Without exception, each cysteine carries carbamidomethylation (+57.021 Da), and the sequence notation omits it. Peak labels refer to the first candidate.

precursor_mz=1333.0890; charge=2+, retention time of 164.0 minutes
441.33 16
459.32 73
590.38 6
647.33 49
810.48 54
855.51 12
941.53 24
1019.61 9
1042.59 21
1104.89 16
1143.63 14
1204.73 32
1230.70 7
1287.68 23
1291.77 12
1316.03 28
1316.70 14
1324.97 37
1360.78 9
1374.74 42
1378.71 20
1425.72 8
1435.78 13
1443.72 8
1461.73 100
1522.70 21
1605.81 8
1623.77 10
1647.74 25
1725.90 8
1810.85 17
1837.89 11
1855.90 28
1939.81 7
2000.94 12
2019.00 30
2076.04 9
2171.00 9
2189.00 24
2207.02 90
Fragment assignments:
y5-H2O 441.33
y5 459.32
y6 590.38
y7 647.33
y8 810.48
b8 855.51
y9 941.53
y10 1042.59
y11 1143.63
b10 1204.73
y12 1230.70
y13 1287.68
b11 1291.77
b12-H2O 1360.78
y14 1374.74
b12 1378.71
b13 1435.78
y15-H2O 1443.72
y15 1461.73
b14 1522.70
b15-H2O 1605.81
b15 1623.77
y16 1647.74
y17 1810.85
b17-H2O 1837.89
b17 1855.90
y18 1939.81
b18-H2O 2000.94
b18 2019.00
b19 2076.04
b20-H2O 2189.00
b20 2207.02
Peptide call: LVEDGVLEYWSSGSTTMYGMPGTGK
Conf.: high, 99%
PTMs: none
Elemental formula: C117H177N27O40S2
Theoretical neutral mass: 2664.2088 Da
Precursor mass error: -17.0 ppm
Intensity explained: 87%
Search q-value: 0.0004
Organism: Desulfococcus multivorans
Observed mass: 2664.163 Da
Stretches of unproven order: L1-L7, P21-K25

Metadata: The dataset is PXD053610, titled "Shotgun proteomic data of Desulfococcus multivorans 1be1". In terms of species, the sample is from Desulfococcus multivorans DSM 2059. The sample: strain: 1be1 (DSM 2059); material: cells; extract: whole-cell lysate, tryptic digest (soluble proteins, shotgun). Proteins were cut into peptides with trypsin. The spectra were recorded on Bruker Daltonics amaZon series. Fragments were measured at unit resolution, so match them within 0.5 m/z.